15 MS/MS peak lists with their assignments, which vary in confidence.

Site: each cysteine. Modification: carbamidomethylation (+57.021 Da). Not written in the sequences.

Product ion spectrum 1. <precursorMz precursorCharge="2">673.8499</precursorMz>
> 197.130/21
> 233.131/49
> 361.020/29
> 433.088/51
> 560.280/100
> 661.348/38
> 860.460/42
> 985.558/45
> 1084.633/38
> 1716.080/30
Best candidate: DM[+15.9949]ALLM[+15.9949]SHKLR
Assignment confidence: 0.60
Explained peaks:
560.28,b5
1084.63,y9

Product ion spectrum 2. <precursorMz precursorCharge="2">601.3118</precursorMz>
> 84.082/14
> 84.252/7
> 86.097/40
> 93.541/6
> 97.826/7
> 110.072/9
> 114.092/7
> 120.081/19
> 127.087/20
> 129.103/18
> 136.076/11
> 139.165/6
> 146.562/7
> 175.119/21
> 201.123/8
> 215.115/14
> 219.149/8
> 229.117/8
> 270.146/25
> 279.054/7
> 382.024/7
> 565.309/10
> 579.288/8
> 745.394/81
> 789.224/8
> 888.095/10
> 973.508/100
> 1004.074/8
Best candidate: LDIDGEEVRR
Assignment confidence: 0.85
Explained peaks:
86.10,Imm-L/I
175.12,y1
201.12,a2
229.12,b2
745.39,y6
973.51,y8

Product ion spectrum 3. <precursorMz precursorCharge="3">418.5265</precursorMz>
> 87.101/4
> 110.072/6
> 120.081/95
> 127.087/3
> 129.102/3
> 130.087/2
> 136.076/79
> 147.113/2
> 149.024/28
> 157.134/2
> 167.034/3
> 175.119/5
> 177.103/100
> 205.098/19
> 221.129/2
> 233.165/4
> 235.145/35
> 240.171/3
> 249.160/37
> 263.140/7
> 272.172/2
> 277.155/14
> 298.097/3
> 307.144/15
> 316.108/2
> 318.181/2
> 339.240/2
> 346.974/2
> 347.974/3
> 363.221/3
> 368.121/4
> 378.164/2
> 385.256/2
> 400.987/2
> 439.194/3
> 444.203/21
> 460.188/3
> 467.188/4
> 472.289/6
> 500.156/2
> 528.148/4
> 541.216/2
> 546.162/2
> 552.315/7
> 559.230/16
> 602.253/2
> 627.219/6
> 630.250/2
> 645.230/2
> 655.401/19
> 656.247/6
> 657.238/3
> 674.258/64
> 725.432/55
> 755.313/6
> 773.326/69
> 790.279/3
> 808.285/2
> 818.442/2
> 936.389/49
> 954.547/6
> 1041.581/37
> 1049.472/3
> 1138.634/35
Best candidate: GFIYVDDHCK
Assignment confidence: 0.99
Explained peaks:
110.07,Imm-H
120.08,Imm-F
129.10,y1-H2O
130.09,y1-NH3
136.08,Imm-Y
147.11,y1
177.10,a2
205.10,b2
235.15,int. YV-CO
249.16,int. IY-CO
263.14,int. YV
277.16,int. IY
298.10,int. HC
307.14,y2
318.18,b3
368.12,int. DDH
378.16,y6-H2O++
444.20,y3
460.19,y7-NH3++
467.19,int. VDDH
528.15,int. DDHC
541.22,y4-H2O
559.23,y4
656.25,y5-H2O
674.26,y5
755.31,y6-H2O
773.33,y6
936.39,y7
1049.47,y8

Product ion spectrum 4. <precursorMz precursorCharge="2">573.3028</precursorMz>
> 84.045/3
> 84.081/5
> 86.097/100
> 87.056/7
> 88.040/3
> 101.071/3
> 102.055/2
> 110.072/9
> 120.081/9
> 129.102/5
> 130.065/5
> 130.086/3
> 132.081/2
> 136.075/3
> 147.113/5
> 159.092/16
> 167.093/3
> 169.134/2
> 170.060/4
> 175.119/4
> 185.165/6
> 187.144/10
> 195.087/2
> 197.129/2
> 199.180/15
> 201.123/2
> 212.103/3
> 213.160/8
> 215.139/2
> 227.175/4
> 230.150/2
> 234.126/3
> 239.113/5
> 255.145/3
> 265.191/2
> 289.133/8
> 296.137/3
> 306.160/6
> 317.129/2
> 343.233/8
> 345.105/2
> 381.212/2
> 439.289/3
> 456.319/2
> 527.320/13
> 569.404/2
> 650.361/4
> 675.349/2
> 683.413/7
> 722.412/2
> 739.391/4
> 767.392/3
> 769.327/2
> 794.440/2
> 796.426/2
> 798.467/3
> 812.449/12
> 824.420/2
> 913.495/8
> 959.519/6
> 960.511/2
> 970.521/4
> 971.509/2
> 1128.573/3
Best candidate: WFEGVPSPVK
Assignment confidence: 0.99
Explained peaks:
84.05,Imm-E-H2O
84.08,Imm-K-NH3
102.06,Imm-E
120.08,Imm-F
129.10,y1-H2O
130.09,y1-NH3
147.11,y1
159.09,Imm-W
306.16,a2
343.23,y3
381.21,int. VPSP
527.32,y5
683.41,y7
794.44,y8-H2O
812.45,y8
959.52,y9

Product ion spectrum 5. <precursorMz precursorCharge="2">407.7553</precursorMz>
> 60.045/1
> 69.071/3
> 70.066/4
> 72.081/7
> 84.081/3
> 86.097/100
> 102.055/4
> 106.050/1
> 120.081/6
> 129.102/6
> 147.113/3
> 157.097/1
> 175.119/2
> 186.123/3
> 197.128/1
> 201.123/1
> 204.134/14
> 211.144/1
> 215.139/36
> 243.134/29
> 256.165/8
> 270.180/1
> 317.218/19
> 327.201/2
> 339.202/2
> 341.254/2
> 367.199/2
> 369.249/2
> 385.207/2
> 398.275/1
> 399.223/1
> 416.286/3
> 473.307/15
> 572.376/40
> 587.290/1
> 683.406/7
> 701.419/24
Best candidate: IEVGVLGK
Assignment confidence: 0.99
Explained peaks:
72.08,Imm-V
84.08,Imm-K-NH3
86.10,Imm-L/I
102.06,Imm-E
129.10,y1-H2O
147.11,y1
157.10,int. VG
186.12,y2-H2O
204.13,y2
215.14,a2
243.13,b2
256.17,int. VGV
270.18,int. GVL
317.22,y3
327.20,int. GVLG
369.25,int. VGVL
385.21,int. EVGV
398.28,y4-H2O
399.22,b4
416.29,y4
473.31,y5
572.38,y6
683.41,y7-H2O
701.42,y7

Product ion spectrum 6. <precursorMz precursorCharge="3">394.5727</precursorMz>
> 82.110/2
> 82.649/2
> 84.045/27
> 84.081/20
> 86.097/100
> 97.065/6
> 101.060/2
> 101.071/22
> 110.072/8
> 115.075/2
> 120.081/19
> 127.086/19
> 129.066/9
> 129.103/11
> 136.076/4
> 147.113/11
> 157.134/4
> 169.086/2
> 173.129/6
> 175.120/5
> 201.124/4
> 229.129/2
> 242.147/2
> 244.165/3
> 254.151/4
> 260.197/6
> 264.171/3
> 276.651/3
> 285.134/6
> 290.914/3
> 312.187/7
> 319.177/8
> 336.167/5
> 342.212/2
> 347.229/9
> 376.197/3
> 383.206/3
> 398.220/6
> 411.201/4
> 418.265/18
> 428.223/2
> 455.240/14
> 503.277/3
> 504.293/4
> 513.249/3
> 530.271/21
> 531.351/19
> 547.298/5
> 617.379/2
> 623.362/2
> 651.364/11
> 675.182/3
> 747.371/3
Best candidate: FHLGPVLASLK
Assignment confidence: 0.99
Explained peaks:
84.08,Imm-K-NH3
86.10,Imm-L/I
110.07,Imm-H
120.08,Imm-F
129.10,y1-H2O
147.11,y1
201.12,y4-NH3++
254.15,int. GPV
260.20,y2
276.65,b5++
285.13,b2
347.23,y3
398.22,b3
418.27,y4
455.24,b4
531.35,y5
651.36,b6

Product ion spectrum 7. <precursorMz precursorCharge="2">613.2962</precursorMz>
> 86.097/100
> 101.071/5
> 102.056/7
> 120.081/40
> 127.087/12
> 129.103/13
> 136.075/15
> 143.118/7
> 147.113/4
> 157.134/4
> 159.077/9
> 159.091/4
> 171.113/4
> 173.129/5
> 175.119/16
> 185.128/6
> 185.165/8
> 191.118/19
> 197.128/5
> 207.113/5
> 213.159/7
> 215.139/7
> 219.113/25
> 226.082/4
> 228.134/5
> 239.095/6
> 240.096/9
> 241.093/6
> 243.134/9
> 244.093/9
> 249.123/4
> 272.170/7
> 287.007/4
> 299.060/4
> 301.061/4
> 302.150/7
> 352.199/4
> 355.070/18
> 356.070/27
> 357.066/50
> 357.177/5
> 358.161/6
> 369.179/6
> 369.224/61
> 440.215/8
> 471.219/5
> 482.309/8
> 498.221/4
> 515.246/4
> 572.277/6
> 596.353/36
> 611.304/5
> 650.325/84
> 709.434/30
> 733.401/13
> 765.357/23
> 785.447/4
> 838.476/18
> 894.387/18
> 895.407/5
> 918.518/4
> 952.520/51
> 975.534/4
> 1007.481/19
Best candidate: FALEDPSYGAR
Assignment confidence: 0.99
Explained peaks:
86.10,Imm-L/I
102.06,Imm-E
120.08,Imm-F
136.08,Imm-Y
175.12,y1
191.12,a2
219.11,b2
358.16,int. LED
650.33,y6
765.36,y7
894.39,y8
1007.48,y9

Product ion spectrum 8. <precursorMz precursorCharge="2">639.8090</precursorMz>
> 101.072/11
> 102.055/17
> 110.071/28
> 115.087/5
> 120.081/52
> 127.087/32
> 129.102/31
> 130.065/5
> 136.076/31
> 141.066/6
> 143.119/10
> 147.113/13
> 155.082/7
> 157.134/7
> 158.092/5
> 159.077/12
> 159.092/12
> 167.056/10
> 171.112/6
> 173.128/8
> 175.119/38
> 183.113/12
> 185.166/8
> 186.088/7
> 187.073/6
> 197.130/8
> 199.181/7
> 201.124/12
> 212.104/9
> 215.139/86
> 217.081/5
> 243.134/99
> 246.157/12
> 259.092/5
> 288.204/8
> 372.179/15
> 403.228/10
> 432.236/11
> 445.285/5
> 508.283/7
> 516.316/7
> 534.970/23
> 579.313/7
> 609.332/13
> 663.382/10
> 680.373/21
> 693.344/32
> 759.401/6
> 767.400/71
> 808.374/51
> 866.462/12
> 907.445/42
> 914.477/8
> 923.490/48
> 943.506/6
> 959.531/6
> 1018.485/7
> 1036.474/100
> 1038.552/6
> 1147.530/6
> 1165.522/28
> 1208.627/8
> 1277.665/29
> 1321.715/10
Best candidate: IEEVDNFWAR
Assignment confidence: 0.99
Explained peaks:
102.06,Imm-E
120.08,Imm-F
158.09,y1-NH3
159.09,Imm-W
175.12,y1
215.14,a2
243.13,b2
246.16,y2
259.09,int. EE
372.18,b3
432.24,y3
579.31,y4
693.34,y5
808.37,y6
907.45,y7
1018.49,y8-H2O
1036.47,y8
1147.53,y9-H2O
1165.52,y9

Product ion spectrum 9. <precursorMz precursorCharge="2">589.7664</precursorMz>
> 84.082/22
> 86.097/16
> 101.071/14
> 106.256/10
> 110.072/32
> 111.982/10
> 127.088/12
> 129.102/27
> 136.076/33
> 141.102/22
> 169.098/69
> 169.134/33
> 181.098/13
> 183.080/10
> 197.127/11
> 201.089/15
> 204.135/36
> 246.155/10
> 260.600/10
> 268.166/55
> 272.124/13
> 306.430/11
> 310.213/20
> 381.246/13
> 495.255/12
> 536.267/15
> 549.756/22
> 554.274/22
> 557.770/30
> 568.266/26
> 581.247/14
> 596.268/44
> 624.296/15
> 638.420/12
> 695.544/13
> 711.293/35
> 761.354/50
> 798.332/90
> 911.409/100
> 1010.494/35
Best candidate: [-17.0265]-QRGCYLGGEGV
Assignment confidence: 0.60
Explained peaks:
86.10,Imm-L/I
101.07,Imm-Q
136.08,Imm-Y
581.25,p-NH3++
761.35,b6
911.41,y9

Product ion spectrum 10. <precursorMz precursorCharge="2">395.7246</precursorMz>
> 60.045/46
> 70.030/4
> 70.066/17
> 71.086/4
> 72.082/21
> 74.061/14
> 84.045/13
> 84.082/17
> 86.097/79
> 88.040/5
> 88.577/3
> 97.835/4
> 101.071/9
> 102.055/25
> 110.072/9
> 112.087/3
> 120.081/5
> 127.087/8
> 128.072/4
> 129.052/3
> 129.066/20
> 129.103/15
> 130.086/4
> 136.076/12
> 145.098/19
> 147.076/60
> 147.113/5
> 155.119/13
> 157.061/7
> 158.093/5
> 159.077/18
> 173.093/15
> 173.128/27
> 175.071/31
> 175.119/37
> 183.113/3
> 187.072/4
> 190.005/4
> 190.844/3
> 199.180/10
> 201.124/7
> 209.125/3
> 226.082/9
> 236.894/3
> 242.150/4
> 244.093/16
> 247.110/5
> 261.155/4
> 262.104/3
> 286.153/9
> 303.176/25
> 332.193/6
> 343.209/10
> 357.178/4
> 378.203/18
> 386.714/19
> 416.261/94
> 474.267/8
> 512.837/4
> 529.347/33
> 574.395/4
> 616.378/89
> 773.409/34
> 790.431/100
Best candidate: SSSIIQR
Assignment confidence: 0.99
Explained peaks:
60.05,a1
84.05,Imm-Q-NH3
86.10,Imm-L/I
101.07,Imm-Q
112.09,Imm-R-NH3
147.08,a2
157.06,b2-H2O
158.09,y1-NH3
173.13,int. SI-CO
175.07,b2
175.12,y1
183.11,int. SI-H2O
201.12,int. SI
242.15,int. IQ
244.09,b3-H2O
262.10,b3
286.15,y2-NH3
303.18,y2
357.18,b4-H2O
386.71,p-H2O++
416.26,y3
529.35,y4
616.38,y5

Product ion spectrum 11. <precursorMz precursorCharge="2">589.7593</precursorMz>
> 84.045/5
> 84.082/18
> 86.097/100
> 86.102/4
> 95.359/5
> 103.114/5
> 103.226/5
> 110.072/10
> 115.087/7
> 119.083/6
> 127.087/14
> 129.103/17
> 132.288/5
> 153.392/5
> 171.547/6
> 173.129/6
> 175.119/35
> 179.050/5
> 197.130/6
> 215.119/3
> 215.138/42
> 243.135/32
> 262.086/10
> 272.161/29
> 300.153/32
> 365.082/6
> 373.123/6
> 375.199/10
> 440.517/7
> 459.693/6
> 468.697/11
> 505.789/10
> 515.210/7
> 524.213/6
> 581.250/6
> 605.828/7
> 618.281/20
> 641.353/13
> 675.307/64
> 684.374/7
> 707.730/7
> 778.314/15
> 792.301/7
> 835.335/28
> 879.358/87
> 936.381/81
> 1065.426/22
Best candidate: ITGEDDVNCR
Assignment confidence: 0.99
Explained peaks:
84.05,Imm-E-H2O
86.10,Imm-L/I
175.12,y1
197.13,b2-H2O
215.14,b2
272.16,b3
524.21,y9-H2O++
581.25,p-NH3++
778.31,y6
1065.43,y9

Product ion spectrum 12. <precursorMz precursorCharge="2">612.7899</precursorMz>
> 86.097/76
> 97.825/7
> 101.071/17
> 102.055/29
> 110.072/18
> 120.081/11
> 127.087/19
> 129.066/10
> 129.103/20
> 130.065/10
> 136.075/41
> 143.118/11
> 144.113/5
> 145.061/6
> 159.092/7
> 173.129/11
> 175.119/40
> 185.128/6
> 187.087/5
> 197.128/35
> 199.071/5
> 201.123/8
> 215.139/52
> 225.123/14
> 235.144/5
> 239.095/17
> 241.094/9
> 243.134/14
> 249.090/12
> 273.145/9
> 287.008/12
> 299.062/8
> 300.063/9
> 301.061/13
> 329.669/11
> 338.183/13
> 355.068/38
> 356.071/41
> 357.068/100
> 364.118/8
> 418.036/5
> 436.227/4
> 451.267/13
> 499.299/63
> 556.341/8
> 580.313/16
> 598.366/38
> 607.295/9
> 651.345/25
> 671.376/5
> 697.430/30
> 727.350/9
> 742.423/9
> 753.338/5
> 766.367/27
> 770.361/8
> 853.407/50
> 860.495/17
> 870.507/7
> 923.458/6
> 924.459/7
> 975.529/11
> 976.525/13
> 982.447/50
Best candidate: ELESDAELYR
Assignment confidence: 0.99
Explained peaks:
86.10,Imm-L/I
102.06,a1
136.08,Imm-Y
175.12,y1
215.14,a2
225.12,b2-H2O
243.13,b2
338.18,y2
451.27,y3
580.31,y4
651.35,y5
766.37,y6
853.41,y7
982.45,y8

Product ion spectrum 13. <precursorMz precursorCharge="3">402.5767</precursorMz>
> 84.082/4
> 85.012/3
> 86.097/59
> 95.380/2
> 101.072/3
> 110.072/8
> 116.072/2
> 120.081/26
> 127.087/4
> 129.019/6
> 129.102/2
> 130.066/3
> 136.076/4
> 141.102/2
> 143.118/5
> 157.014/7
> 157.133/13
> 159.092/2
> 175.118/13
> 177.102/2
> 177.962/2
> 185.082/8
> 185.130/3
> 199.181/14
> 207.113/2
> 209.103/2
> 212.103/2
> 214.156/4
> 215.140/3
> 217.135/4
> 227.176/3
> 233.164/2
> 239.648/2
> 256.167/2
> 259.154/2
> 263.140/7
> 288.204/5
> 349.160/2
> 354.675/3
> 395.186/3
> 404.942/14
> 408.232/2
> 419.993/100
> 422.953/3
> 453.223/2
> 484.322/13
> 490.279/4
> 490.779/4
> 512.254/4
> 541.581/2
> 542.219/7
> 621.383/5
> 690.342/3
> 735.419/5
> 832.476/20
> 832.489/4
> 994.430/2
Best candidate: ILFPNHPVLR
Assignment confidence: 0.99
Explained peaks:
86.10,Imm-L/I
110.07,Imm-H
120.08,Imm-F
175.12,y1
199.18,a2
212.10,int. PN
227.18,b2
288.20,y2
349.16,int. PNH
408.23,y7-NH3++
484.32,y4
490.28,y8++
490.78,y8++ 13C
621.38,y5
735.42,y6
832.48,y7

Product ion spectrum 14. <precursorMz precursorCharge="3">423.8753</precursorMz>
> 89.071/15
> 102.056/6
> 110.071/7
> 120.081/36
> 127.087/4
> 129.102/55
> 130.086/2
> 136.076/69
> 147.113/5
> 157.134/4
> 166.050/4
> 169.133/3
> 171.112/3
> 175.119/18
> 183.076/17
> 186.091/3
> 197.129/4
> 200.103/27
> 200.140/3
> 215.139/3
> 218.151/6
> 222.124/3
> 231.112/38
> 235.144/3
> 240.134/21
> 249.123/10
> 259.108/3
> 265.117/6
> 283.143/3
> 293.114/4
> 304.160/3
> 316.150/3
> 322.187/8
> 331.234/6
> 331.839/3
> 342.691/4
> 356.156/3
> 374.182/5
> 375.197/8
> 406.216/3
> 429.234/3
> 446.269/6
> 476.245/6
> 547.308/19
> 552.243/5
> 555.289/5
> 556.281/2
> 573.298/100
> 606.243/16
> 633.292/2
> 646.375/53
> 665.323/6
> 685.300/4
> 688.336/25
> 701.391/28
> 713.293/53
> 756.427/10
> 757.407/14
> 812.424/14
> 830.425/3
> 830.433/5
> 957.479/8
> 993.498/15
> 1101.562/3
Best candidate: EFYEKPTAER
Assignment confidence: 0.99
Explained peaks:
102.06,a1
120.08,Imm-F
136.08,Imm-Y
175.12,y1
249.12,a2
259.11,b2-H2O
304.16,y2
331.84,y8+++
375.20,y3
476.25,y4
555.29,y5-H2O
573.30,y5
701.39,y6
812.42,y7-H2O
830.43,y7
993.50,y8

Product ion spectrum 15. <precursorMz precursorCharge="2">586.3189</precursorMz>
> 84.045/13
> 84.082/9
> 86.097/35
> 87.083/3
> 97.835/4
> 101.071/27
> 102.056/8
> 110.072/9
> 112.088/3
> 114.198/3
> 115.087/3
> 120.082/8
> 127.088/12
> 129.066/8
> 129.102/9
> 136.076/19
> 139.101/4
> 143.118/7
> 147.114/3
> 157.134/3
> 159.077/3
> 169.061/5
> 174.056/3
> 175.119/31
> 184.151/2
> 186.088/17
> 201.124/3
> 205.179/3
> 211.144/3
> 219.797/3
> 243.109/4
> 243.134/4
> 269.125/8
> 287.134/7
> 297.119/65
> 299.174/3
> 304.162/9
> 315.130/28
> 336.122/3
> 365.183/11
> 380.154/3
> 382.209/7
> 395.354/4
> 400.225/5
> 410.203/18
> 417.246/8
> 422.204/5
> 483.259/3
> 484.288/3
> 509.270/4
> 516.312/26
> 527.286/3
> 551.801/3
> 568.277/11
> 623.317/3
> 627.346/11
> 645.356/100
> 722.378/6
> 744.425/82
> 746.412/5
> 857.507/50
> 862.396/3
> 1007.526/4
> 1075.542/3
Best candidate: EGQLVEVIER
Assignment confidence: 0.99
Explained peaks:
84.05,Imm-E-H2O
86.10,Imm-L/I
101.07,Imm-Q
102.06,a1
112.09,Imm-R-NH3
159.08,a2
169.06,b2-H2O
175.12,y1
186.09,int. GQ
243.13,int. IE
287.13,a3
297.12,b3-H2O
299.17,int. GQL
304.16,y2
315.13,b3
410.20,b4-H2O
417.25,y3
484.29,y8-H2O++
509.27,b5-H2O
516.31,y4
527.29,b5
627.35,y5-H2O
645.36,y5
744.43,y6
857.51,y7

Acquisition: The sample under study is from Pseudomonas aeruginosa BWHPSA046. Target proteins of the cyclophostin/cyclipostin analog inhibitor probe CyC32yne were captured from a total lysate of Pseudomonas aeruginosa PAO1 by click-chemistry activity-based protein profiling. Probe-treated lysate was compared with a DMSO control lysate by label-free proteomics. Cleavage enzyme: trypsin. Spectrometer: Q Exactive Plus. Multiply charged fragments may be listed at their singly charged m/z, since the data were charge-deconvoluted.